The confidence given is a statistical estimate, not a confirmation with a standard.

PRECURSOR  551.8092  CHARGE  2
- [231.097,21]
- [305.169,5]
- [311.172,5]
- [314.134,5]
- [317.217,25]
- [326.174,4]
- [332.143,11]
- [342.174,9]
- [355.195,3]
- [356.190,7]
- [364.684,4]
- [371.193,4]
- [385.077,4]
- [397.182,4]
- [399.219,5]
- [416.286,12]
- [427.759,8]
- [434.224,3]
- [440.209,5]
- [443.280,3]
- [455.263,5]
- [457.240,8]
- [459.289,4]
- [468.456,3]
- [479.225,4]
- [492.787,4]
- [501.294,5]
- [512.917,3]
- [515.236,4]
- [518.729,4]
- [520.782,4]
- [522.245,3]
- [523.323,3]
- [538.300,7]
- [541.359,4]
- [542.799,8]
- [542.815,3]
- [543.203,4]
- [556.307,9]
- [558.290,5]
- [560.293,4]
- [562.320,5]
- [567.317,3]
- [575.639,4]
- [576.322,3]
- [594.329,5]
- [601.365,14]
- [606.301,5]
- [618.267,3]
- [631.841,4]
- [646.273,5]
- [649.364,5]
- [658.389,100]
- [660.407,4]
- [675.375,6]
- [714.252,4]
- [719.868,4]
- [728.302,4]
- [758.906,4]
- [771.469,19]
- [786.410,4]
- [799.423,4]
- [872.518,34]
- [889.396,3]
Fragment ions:
ion	m/z
y3	317.217
y4	416.286
y6	601.365
y7	658.389
y8	771.469
y9	872.518
b2	231.097
b3	332.143
y9-H2O^2	427.759
b3-H2O	314.134
precursor-H2O^2	542.799
int GGQV	342.174
int LGGQ	356.190
Top candidate: TETLGGQVLGK
Match probability: 0.99
Calculated monoisotopic mass: 1101.6030 Da; Precursor error: +0.8 ppm; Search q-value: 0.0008; Observed mass: 1101.604 Da; Cleavage: one end was not made by the enzyme; Stretches of unproven order: T1-E2, G6-Q7, L9-K11

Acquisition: Recorded on timsTOF Pro.